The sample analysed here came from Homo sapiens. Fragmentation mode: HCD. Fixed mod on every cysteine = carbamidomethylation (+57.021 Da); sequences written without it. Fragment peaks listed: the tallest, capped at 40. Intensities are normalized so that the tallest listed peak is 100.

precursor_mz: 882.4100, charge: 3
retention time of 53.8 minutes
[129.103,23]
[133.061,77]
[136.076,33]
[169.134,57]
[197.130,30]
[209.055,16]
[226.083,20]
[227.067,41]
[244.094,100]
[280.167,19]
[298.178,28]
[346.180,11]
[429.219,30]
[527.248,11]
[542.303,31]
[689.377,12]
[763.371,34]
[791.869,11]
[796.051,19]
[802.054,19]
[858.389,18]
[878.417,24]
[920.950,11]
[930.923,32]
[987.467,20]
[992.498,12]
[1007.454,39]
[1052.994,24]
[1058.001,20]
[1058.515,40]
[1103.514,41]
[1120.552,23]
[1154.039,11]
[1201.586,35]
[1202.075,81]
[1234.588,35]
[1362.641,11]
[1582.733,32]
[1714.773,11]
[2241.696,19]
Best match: DQPVTMIFMGYQNIEDEEETKK - secure, 99%
Calculated mass: 2644.2037 Da
Fragment assignments: 129.103 (y1-H2O), 136.076 (immonium Y), 169.134 (int. PV-CO), 197.130 (int. PV), 226.083 (b2-H2O), 227.067 (b2-NH3), 244.094 (b2), 280.167 (int. PVT-H2O), 298.178 (int. PVT), 346.180 (int. TMI), 429.219 (int. PVTM), 542.303 (int. PVTMI), 689.377 (int. PVTMIF), 763.371 (y12++), 791.869 (y13++), 878.417 (y7), 930.923 (y15++), 987.467 (y16++), 1007.454 (y8), 1052.994 (y17++), 1103.514 (y18++), 1120.552 (y9), 1201.586 (y20++), 1234.588 (y10), 1362.641 (y11), 1582.733 (y13)